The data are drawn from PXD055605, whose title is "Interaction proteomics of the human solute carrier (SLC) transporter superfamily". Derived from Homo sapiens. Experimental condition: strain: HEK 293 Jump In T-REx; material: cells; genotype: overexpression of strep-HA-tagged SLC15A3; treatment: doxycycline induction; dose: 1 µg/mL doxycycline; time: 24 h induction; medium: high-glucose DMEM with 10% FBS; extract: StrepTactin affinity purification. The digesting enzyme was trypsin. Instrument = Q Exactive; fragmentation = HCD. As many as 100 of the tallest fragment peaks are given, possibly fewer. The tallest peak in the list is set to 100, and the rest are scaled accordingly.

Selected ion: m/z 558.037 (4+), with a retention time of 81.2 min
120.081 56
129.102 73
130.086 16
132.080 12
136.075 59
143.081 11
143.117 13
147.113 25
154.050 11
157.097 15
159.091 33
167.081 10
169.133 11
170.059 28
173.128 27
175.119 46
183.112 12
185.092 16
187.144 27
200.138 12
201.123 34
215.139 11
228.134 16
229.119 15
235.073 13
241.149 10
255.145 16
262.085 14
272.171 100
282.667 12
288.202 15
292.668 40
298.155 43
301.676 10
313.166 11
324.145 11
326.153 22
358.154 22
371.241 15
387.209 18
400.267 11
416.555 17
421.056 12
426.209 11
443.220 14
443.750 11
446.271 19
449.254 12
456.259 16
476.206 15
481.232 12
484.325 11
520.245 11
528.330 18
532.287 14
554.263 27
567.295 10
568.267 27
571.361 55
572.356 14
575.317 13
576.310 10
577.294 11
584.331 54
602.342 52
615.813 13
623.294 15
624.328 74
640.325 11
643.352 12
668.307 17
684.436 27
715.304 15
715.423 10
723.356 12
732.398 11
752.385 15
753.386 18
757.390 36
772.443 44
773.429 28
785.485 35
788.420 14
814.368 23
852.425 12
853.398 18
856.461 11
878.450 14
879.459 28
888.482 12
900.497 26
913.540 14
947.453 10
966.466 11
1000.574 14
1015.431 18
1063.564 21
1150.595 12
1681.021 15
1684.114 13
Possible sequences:
1) WKPPMIDNPSYQGIW(ox)KPR [0.90]
Calculated mass: 2228.1201 Da; Backbone bonds with an ion: 12 of 17; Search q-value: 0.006; Protein: Calnexin (CANX, P27824); Position in protein: 383-400; Species: Homo sapiens
Annotated peaks: 175.119 y1, 272.171 y2, 400.267 y3, 602.342 y4, 301.676 y4 2+, 715.423 y5, 772.443 y6, 900.497 y7, 1063.564 y8, 532.287 y8 2+, 1150.595 y9, 624.328 y10 2+, 416.555 y10 3+, 255.145 b4 2+, 640.325 b5, 584.331 y4-H2O, 567.295 y9-NH3 2+, 615.813 y10-NH3 2+, 298.155 b2-NH3, 623.294 b5-NH3, 426.209 b7-NH3 2+, 326.153 internal-PPM, 554.263 internal-PPMID, 668.307 internal-PPMIDN, 136.075 Y immonium, 159.091 W immonium